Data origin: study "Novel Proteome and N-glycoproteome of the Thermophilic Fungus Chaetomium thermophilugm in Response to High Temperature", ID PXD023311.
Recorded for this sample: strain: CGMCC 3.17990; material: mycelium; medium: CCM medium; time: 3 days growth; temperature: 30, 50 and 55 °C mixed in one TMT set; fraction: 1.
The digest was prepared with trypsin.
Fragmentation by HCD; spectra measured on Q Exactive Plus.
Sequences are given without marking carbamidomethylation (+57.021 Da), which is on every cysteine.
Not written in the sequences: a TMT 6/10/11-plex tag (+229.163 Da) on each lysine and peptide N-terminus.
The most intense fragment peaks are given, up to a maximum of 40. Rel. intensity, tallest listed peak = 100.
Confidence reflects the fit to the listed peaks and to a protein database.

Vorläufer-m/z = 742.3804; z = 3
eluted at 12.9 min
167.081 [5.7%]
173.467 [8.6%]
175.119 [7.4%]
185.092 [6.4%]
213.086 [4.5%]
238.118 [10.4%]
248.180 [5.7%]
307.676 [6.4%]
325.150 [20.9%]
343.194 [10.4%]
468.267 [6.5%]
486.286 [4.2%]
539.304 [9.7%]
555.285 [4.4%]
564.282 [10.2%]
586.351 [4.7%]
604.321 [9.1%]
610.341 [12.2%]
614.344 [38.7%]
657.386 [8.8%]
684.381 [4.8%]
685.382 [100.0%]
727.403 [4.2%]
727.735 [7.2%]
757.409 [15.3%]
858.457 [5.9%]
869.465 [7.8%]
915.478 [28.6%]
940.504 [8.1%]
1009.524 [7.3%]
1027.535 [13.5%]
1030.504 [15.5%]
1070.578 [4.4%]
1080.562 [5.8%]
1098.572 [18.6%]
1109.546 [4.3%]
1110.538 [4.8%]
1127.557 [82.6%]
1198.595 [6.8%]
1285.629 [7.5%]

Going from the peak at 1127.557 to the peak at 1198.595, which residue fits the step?
Peak-to-peak difference 71.038; matches alanine (A), residue mass 71.037.

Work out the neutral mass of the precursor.
With 1.00728 as the proton mass, (m/z − 1.00728) × 3 = 2224.119 Da.

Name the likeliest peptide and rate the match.
#1 AQGQAPSASAPDGTFAAGVHR, 0.99

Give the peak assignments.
{"y1": 175.119, "y4": 468.267, "y5": 539.304, "y6": 610.341, "y7": 757.409, "y8": 858.457, "y9": 915.478, "y10": 1030.504, "y11": 1127.557, "y11 2+": 564.282, "y12": 1198.595, "y13": 1285.629, "b3": 486.286, "b4": 614.344, "b5": 685.382, "b7": 869.465, "b8": 940.504, "b9": 1027.535, "b10": 1098.572, "y11-H2O": 1109.546, "y11-NH3": 1110.538, "b9-H2O": 1009.524, "b10-H2O": 1080.562, "a4": 586.351, "a5": 657.386, "a10": 1070.578, "internal-PS-H2O": 167.081, "internal-PS": 185.092, "internal-PD": 213.086}